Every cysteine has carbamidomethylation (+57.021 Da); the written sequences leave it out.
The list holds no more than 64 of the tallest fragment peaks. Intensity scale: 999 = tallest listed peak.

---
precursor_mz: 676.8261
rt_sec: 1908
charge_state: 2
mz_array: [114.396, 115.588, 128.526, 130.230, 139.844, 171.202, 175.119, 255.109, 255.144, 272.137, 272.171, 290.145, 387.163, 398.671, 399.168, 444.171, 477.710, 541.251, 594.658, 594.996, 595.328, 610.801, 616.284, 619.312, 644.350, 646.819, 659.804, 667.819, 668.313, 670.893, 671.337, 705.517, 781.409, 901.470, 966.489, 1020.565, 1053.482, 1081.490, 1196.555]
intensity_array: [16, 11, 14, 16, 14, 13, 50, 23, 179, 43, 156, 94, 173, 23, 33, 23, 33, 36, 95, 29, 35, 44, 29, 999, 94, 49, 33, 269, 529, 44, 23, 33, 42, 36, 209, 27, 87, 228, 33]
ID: DRDGQHSWVPR (secure, 99%)
Modified residues: none; Matched intensity: 81%; Bond coverage: 8 of 10; Protein match: GAS2-like protein 1 (GAS2L1, Q99501); Location: 450-460; Protein's organism: Homo sapiens
Ion assignments: 175.12 (y1 +R) | 272.17 (y2 +P) | 644.35 (y5 +SWV) | 781.41 (y6 +H) | 966.49 (y8 +GQ) | 619.31 (y10²⁺ +RD) | 272.14 (b2 +DR) | 387.16 (b3 +D) | 398.67 (b7²⁺) | 1081.49 (b9 +WV) | 541.25 (b9²⁺) | 255.14 (y2-NH3) | 610.80 (y10-NH3²⁺) | 255.11 (b2-NH3) | 1053.48 (a9) | 667.82 (p-H2O²⁺) | 668.31 (p-NH3²⁺)

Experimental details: The biological material was derived from Homo sapiens. Protease: trypsin. Fragment ions were generated by HCD.